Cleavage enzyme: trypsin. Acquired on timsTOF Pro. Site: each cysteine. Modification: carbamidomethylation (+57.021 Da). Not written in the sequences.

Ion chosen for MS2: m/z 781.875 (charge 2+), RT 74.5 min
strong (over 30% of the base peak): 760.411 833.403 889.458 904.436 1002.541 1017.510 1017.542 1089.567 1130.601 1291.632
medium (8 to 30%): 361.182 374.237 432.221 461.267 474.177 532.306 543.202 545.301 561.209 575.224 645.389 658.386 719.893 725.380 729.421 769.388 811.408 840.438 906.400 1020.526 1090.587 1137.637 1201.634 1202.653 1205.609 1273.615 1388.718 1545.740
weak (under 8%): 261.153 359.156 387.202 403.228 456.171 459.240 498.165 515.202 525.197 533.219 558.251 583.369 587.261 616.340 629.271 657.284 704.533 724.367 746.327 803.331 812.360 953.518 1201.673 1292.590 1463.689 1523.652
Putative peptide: DGVSDSLEDLASIGGK
Certainty: 0.99
Elemental formula: C64H107N17O28; Share of listed intensity explained: 45%; Bond coverage: 12 of 15; Measured neutral mass: 1561.735 Da; Order not shown by the fragments: G2-V3, G14-K16
Peaks accounted for: 261.153 (y3+); 374.237 (y4+); 461.267 (y5+); 532.306 (y6+); 645.389 (y7+); 760.411 (y8+); 889.458 (y9+); 1002.541 (y10+); 1089.567 (y11+); 545.301 (y11++); 1291.632 (y13+); 724.367 (y15++); 359.156 (b4+); 474.177 (b5+); 561.209 (b6+); 803.331 (b8+); 1273.615 (y13-H2O+); 456.171 (b5-H2O+); 543.202 (b6-H2O+); 533.219 (a6+)